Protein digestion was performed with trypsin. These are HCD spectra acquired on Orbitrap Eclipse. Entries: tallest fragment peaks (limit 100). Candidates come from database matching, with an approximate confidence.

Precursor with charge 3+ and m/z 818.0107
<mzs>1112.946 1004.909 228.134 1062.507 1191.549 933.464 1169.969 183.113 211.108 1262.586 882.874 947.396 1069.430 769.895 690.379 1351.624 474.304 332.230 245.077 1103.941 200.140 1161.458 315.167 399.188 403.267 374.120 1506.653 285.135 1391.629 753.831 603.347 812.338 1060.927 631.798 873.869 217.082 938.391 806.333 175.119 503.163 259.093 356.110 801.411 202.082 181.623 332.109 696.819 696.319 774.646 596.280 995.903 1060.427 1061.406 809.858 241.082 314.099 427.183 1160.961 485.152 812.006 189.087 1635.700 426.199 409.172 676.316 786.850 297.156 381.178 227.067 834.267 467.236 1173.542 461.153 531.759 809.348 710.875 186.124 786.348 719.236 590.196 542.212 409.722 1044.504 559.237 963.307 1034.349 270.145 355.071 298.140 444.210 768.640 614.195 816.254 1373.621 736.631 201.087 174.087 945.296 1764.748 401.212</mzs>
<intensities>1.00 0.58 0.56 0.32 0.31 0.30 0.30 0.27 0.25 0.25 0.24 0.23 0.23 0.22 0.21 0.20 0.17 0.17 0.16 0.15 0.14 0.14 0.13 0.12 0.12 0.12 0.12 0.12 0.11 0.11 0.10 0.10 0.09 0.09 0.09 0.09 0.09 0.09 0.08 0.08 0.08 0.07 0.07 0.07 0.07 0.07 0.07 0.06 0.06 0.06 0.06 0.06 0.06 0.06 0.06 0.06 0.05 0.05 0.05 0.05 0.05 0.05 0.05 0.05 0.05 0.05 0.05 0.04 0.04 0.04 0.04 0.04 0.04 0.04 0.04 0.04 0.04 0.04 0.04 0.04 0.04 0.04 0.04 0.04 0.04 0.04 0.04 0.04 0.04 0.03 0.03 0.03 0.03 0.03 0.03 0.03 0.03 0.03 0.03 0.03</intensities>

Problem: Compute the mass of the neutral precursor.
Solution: (m/z − 1.00728) × 3 = 2451.010 Da.

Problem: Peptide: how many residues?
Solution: It has 22 residues.

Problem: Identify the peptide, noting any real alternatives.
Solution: LNSEDEEEDEAEEDQSEAAGKK
Probability correct: 99%

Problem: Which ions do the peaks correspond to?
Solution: 174.087 = NS-CO internal | 186.124 = GK internal | 189.087 = SE-CO internal | 200.140 = a2 | 201.087 = EA internal | 202.082 = NS internal | 211.108 = b2-NH3 | 217.082 = SE internal | 227.067 = ED-H2O internal | 228.134 = b2 | 241.082 = EE-H2O internal | 245.077 = ED internal | 259.093 = EE internal | 297.156 = b3-H2O | 298.140 = b3-NH3 | 314.099 = SED-H2O internal | 315.167 = b3 | 332.109 = SED internal | 332.230 = y3 | 356.110 = EDE-H2O internal | 374.120 = EDE internal | 401.212 = y8-NH3++ | 403.267 = y4 | 409.722 = y8++ | 426.199 = b4-H2O | 427.183 = b4-NH3 | 444.210 = b4 | 461.153 = SEDE internal | 467.236 = y9++ | 474.304 = y5 | 503.163 = EDEE internal | 531.759 = y10++ | 542.212 = b5-NH3 | 559.237 = b5 | 596.280 = y11++ | 603.347 = y6 | 631.798 = y12++ | 690.379 = y7 | 696.319 = y13++ | 696.819 = y13++ 13C | 753.831 = y14++ | 801.411 = y8-NH3 | 809.348 = y15-H2O++ | 812.006 = parent-H2O+++ | 812.338 = parent-NH3+++ | 873.869 = y16-H2O++ | 882.874 = y16++ | 933.464 = y9 | 938.391 = y17-H2O++ | 947.396 = y17++ | 995.903 = y18-H2O++ | 1004.909 = y18++ | 1044.504 = y10-H2O | 1060.427 = y19-H2O++ | 1060.927 = y19-NH3++ | 1062.507 = y10 | 1069.430 = y19++ | 1103.941 = y20-H2O++ | 1112.946 = y20++ | 1160.961 = y21-H2O++ | 1161.458 = y21-NH3++ | 1169.969 = y21++ | 1173.542 = y11-H2O | 1191.549 = y11 | 1262.586 = y12 | 1373.621 = y13-H2O | 1391.629 = y13 | 1506.653 = y14 | 1635.700 = y15 | 1764.748 = y16

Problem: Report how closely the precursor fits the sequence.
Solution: Calculated m/z 818.0088 implies an error of +2.4 ppm.

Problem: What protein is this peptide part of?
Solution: Neuroguidin (Ngdn, G3HDG3), residues 141 to 162.

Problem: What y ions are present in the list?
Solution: y3, y4, y5, y6, y7, y8, y9, y10, y11, y12, y13, y14, y15, y16, y17, y18, y19, y20 and y21.